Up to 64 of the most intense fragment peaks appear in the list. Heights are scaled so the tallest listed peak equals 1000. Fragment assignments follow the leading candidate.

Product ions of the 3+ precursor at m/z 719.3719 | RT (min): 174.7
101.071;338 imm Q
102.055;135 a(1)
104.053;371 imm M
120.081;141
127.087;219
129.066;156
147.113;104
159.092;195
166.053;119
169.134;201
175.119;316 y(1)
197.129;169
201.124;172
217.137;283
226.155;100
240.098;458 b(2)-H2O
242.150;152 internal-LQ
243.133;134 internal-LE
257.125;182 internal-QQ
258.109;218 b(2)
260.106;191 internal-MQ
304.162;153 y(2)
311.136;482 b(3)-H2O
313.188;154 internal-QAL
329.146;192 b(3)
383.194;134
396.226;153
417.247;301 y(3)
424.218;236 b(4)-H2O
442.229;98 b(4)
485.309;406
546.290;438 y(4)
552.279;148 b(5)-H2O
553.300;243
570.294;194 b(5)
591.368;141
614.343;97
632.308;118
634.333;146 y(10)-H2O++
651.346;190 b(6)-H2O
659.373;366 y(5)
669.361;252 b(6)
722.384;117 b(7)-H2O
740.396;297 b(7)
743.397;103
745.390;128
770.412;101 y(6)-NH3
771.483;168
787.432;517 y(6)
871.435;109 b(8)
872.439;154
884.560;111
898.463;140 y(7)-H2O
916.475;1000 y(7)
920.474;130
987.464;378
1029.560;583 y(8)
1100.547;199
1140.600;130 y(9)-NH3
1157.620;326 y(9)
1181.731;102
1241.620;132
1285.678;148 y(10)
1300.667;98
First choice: EQALQVAMQQLEQLELER
Estimated probability: 99%
Mods: none
Intensity explained: 66%
Bond coverage: 16 of 17
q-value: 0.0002
Source protein: Switch-associated protein 70 (SWAP70, Q5F4B2)

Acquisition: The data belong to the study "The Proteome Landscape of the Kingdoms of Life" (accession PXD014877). Experimental condition: organism: Gallus gallus; fraction: high-pH fraction 7. The proteins underwent trypsin digestion. The measurements used Q Exactive as the mass spectrometer and HCD for fragmentation.